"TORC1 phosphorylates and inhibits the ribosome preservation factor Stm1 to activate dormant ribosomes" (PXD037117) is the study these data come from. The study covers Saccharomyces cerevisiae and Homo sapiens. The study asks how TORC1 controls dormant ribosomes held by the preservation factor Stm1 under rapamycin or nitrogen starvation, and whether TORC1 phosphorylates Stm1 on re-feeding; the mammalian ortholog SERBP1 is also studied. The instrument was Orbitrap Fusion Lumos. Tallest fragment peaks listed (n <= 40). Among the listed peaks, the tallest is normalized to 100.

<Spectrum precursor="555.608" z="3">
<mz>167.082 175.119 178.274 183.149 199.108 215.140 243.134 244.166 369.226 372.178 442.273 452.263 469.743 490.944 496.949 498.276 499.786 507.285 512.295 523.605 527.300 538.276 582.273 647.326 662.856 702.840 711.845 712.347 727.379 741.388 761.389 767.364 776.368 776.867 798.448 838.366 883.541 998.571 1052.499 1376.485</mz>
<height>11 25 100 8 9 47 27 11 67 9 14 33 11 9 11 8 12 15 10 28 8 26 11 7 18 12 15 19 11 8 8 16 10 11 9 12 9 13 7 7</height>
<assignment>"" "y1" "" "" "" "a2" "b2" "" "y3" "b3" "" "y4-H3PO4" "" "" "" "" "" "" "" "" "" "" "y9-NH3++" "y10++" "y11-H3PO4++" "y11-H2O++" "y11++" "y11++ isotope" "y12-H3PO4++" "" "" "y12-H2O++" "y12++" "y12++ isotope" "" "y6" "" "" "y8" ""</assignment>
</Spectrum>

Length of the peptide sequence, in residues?
The peptide has 13 residues.

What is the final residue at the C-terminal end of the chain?
Arginine, R.

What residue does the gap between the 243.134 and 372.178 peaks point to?
The two peaks differ by 129.044; this matches glutamate (E), residue mass 129.043.

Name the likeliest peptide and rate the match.
1. LEELQTLC(cam)KT(ph)PPR (99%)

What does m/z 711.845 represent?
The ion y11++ gives the peak at m/z 711.845; it corresponds to the last 11 residues (ELQTLCKTPPR), charge 2+.

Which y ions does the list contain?
y1, y3, y6, y8, y10, y11 and y12.

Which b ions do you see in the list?
b2 and b3.